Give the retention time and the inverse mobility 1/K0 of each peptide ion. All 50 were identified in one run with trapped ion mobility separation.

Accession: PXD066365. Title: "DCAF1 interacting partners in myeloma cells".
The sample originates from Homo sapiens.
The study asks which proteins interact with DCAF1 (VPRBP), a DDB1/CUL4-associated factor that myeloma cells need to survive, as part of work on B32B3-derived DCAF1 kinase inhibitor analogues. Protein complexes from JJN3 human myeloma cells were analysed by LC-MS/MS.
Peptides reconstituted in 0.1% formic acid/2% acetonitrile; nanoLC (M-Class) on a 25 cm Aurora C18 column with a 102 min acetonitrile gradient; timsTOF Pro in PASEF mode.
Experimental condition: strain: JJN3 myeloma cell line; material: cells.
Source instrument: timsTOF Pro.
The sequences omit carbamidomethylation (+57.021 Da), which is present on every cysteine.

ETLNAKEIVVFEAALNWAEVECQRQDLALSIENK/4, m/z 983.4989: 110.8 min, 1/K0 1.062
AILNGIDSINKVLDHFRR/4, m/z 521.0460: 95.4 min, 1/K0 0.797
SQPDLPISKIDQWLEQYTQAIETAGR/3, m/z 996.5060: 115.6 min, 1/K0 1.036
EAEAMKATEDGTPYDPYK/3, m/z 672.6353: 57.5 min, 1/K0 0.864
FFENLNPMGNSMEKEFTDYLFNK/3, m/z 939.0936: 110.2 min, 1/K0 1.021
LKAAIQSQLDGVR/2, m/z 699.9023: 52.2 min, 1/K0 0.987
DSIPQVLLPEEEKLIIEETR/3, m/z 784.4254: 104.5 min, 1/K0 0.951
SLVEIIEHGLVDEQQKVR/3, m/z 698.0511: 95.7 min, 1/K0 0.922
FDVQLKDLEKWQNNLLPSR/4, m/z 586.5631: 97.3 min, 1/K0 0.854
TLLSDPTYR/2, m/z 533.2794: 55.5 min, 1/K0 0.856
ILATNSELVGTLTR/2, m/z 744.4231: 78.8 min, 1/K0 1.023
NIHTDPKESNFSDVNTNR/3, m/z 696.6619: 41.6 min, 1/K0 0.919
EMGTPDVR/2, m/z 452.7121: 38.3 min, 1/K0 0.783
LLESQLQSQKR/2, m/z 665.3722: 38.3 min, 1/K0 0.966
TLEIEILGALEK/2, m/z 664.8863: 102.1 min, 1/K0 0.942
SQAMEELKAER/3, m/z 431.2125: 38.7 min, 1/K0 0.757
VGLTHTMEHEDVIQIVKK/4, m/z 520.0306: 60.9 min, 1/K0 0.800
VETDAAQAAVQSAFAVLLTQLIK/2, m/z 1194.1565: 119.0 min, 1/K0 1.335
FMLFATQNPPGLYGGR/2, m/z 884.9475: 95.8 min, 1/K0 1.097
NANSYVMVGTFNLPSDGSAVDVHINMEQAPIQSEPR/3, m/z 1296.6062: 100.5 min, 1/K0 1.135
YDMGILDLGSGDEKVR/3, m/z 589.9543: 84.8 min, 1/K0 0.850
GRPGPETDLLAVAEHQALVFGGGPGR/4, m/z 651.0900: 98.6 min, 1/K0 0.912
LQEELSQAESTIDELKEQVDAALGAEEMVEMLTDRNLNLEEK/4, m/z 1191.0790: 118.6 min, 1/K0 1.191
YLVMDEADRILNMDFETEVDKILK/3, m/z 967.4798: 112.7 min, 1/K0 1.124
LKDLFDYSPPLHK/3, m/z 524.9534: 72.3 min, 1/K0 0.796
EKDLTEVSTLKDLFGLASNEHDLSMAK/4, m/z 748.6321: 100.1 min, 1/K0 1.003
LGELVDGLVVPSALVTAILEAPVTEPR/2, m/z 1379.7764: 118.9 min, 1/K0 1.453
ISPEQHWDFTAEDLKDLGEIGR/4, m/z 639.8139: 95.0 min, 1/K0 0.898
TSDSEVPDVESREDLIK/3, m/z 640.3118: 65.1 min, 1/K0 0.882
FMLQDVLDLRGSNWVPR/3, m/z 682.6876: 105.4 min, 1/K0 0.929
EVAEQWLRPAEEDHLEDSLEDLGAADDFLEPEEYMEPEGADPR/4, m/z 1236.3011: 109.7 min, 1/K0 1.003
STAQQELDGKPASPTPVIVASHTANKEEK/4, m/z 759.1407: 50.6 min, 1/K0 1.048
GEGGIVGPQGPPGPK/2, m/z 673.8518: 82.8 min, 1/K0 0.936
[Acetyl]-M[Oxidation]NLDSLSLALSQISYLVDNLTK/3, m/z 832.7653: 119.5 min, 1/K0 1.079
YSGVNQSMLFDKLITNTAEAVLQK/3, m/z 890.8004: 109.9 min, 1/K0 1.113
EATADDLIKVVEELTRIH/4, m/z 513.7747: 112.3 min, 1/K0 0.809
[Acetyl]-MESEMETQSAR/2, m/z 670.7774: 57.4 min, 1/K0 0.968
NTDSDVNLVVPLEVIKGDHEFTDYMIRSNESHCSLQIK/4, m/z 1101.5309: 105.4 min, 1/K0 0.991
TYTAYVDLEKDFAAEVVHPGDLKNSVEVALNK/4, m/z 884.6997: 103.5 min, 1/K0 1.035
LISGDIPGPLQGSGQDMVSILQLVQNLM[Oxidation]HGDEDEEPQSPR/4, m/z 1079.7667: 115.9 min, 1/K0 1.145
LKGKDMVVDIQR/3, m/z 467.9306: 43.5 min, 1/K0 0.752
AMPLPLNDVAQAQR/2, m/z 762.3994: 76.7 min, 1/K0 1.000
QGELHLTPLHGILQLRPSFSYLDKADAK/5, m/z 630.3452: 93.5 min, 1/K0 0.891
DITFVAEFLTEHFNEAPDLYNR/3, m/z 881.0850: 113.8 min, 1/K0 0.979
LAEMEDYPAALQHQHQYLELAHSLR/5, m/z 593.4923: 86.2 min, 1/K0 0.885
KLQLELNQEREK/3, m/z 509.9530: 40.9 min, 1/K0 0.773
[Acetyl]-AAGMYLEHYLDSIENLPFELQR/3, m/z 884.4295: 118.8 min, 1/K0 1.020
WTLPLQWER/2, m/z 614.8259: 96.2 min, 1/K0 0.895
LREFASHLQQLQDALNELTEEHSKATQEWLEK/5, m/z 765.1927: 103.0 min, 1/K0 0.960
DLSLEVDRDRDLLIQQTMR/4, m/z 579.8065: 91.6 min, 1/K0 0.828